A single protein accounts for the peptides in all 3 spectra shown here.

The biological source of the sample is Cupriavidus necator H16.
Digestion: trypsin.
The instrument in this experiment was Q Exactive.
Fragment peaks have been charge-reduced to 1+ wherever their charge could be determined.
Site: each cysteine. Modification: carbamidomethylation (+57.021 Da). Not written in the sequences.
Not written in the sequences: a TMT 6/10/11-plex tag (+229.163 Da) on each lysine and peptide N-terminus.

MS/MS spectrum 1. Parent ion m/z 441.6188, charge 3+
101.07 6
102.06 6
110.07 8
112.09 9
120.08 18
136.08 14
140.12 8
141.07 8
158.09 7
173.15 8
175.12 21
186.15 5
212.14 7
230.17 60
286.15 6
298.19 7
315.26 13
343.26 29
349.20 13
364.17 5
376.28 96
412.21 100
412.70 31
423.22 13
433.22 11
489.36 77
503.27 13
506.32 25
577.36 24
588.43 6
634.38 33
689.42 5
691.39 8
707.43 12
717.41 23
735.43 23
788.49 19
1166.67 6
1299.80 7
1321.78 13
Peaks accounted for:
ion	m/z
y1	376.28
y2	489.36
y3	588.43
b1	343.26
b2	506.32
b3	577.36
b4	634.38
b5	735.43
b5-H2O	717.41
a1	315.26
a5	707.43
imm Y	136.08
cleaved tag	230.17
Hits:
#1 IYAGTVLK, 99%

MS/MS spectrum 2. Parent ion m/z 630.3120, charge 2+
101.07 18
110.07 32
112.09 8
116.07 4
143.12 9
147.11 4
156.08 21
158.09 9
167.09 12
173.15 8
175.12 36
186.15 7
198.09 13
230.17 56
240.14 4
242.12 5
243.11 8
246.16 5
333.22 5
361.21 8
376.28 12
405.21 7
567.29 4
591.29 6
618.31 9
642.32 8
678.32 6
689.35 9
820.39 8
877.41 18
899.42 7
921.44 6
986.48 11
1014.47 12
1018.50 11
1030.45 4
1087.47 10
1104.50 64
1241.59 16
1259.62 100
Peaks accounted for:
ion	m/z
y1	175.12
y2	246.16
y6	642.32
y8	899.42
b1	361.21
b3	618.31
b4	689.35
b5	820.39
b6	877.41
b7	1014.47
y1-NH3	158.09
a1	333.22
a7	986.48
precursor	1259.62
imm Q	101.07
imm H	110.07
imm R-NH3	112.09
cleaved tag	230.17
Hits:
#1 MQEAMGHAR, 99%

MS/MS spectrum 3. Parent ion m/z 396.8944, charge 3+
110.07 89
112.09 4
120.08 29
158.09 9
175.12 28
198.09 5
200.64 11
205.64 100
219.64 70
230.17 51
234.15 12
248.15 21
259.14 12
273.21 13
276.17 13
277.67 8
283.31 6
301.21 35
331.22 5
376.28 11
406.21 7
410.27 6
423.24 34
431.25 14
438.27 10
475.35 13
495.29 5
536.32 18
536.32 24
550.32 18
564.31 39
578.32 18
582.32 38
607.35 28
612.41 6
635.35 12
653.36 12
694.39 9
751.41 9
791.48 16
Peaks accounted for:
ion	m/z
y1	175.12
y2	276.17
y3	423.24
y4	536.32
y5	607.35
y6	694.39
y7	751.41
b1	301.21
b2	438.27
b2++	219.64
b3	495.29
b3++	248.15
b4	582.32
b5	653.36
y1-NH3	158.09
y2-NH3	259.14
y3-NH3	406.21
b4-H2O	564.31
b5-H2O	635.35
a1	273.21
a2	410.27
imm H	110.07
imm R-NH3	112.09
imm F	120.08
cleaved tag	230.17
Hits:
#1 AHGSALFTR, 99%

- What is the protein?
  Polyribonucleotide nucleotidyltransferase (pnp, Q0KCT4).

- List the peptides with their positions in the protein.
  AHGSALFTR (339-347), MQEAMGHAR (539-547), IYAGTVLK (626-633).

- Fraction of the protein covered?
  26 of 723 residues, which is 4%.